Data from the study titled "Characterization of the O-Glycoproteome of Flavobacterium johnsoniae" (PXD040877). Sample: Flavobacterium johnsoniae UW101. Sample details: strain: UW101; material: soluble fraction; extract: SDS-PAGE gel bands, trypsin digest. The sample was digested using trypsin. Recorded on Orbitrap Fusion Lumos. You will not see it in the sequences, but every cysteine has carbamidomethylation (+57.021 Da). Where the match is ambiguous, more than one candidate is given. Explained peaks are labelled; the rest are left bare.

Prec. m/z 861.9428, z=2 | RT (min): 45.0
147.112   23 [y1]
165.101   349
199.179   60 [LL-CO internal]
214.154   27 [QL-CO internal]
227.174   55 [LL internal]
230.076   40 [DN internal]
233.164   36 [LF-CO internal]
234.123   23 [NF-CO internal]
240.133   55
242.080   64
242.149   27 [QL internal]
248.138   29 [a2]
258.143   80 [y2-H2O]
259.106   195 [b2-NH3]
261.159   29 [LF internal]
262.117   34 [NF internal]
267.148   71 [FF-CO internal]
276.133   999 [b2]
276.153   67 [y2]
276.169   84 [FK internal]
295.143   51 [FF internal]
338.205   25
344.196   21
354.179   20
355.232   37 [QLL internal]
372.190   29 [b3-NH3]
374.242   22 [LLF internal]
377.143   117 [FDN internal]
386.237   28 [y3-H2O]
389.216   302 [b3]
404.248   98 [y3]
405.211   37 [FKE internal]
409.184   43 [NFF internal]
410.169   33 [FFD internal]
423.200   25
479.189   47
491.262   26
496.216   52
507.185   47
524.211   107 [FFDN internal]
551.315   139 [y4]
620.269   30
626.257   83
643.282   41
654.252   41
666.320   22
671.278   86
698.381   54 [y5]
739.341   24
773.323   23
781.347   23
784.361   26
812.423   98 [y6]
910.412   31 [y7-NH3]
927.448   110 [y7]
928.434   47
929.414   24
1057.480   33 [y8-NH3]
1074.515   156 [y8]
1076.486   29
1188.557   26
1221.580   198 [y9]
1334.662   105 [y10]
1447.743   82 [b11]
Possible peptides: {"FQLLFFDNFFKEK": "very high, 99%"}
Modifications: none
Elemental formula: C87H119N17O20
Explained intensity: 75%
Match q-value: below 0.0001
Neutral mass: 1721.871 Da